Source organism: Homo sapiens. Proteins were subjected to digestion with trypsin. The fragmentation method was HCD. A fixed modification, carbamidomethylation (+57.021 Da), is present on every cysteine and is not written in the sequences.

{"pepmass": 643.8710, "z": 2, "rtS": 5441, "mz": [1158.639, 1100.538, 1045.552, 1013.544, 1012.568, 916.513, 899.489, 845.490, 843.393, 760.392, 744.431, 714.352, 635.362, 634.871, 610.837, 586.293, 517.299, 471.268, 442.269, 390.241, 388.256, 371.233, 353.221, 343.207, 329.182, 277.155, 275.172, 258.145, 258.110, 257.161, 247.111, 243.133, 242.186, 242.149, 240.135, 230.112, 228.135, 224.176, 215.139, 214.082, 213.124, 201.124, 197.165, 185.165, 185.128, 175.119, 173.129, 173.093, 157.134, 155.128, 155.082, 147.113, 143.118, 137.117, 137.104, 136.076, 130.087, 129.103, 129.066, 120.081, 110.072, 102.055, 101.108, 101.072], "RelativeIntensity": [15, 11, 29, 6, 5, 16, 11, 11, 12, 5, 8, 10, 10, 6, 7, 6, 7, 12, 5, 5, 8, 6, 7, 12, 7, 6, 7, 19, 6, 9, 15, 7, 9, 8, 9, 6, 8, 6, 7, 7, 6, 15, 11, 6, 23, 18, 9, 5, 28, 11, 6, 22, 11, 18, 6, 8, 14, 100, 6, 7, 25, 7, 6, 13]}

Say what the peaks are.
- 101.07: immonium Q
- 101.11: a1
- 102.06: immonium E
- 129.10: y1-H2O
- 130.09: y1-NH3
- 147.11: y1
- 224.18: b2-H2O
- 242.19: b2
- 257.16: y2-H2O
- 258.15: y2-NH3
- 275.17: y2
- 329.18: TVQ internal
- 353.22: b3-H2O
- 371.23: b3
- 388.26: y3
- 442.27: b4
- 517.30: y4
- 634.87: precursor-H2O^2+
- 635.36: precursor-NH3^2+
- 744.43: y6
- 899.49: b8
- 916.51: y8
- 1012.57: b9
- 1045.55: y9
- 1158.64: y10

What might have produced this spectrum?
KLQ(deam)ATVQELQK
Confidence in the match: 99%

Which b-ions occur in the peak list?
b2, b3, b4, b8 and b9.